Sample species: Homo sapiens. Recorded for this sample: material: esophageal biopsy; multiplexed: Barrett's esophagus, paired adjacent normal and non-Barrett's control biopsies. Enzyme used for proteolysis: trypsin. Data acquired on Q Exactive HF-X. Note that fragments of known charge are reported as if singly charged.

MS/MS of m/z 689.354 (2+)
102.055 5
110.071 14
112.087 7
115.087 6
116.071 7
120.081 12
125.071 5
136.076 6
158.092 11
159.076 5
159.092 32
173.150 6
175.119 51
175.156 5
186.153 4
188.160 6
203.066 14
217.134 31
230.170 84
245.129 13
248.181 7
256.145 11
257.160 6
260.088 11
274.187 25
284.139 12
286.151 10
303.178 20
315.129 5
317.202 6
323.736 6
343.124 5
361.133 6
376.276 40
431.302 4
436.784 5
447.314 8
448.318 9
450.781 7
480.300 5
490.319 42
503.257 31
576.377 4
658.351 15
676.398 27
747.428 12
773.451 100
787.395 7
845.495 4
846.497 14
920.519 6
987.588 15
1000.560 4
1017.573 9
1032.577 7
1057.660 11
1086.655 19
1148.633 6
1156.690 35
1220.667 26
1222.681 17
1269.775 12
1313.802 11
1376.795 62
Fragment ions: 376.28 [y1] | 490.32 [y2] | 676.40 [y3] | 773.45 [y4] | 920.52 [y5] | 1017.57 [y6] | 203.07 [b2] | 260.09 [b3] | 361.13 [b4] | 343.12 [b4-H2O] | 120.08 [imm(F)] | 159.09 [imm(W)] | 230.17 [tag ion]
Peptide matches:
1) SDGTPFPWNK[TMT6plex] [99%]
PTMs: a TMT 6/10/11-plex tag on K10
Theoretical neutral mass: 1376.6928 Da
Share of listed intensity explained: 38%
Species: Homo sapiens
Residues whose order the peaks leave open: S1-D2